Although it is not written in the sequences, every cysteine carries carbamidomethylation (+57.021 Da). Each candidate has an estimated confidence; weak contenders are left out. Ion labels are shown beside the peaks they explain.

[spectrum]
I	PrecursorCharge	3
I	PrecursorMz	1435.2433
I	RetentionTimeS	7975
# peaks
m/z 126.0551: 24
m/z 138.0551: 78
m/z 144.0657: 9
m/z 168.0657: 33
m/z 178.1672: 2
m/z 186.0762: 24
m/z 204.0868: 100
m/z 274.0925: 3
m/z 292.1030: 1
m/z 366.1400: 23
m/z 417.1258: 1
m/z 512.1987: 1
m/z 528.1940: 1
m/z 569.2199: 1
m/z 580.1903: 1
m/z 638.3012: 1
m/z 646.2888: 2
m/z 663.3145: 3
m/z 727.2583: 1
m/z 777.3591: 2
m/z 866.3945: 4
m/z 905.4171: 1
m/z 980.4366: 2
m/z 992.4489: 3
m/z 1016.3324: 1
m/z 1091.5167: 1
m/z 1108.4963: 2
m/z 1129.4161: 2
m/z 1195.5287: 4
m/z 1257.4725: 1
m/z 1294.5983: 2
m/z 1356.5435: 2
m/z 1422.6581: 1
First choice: no confident match
Observed mass: 4302.708 Da

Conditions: Proteins reduced (DTT), alkylated (iodoacetamide), trypsin digested twice, desalted on C18/HLB; intact glycopeptides enriched by Oasis MAX and/or ZIC-HILIC in different orders; some treated with exoglycosidases; LC-MS/MS on Orbitrap Fusion Lumos with stepped collision energy. Experimental condition: organism: Mus musculus; material: brain; treatment: untreated; extract: C18 desalting, MAX then HILIC glycopeptide enrichment. Digestion was done with trypsin. Tandem mass spectra were obtained on Orbitrap Fusion Lumos by means of HCD fragmentation.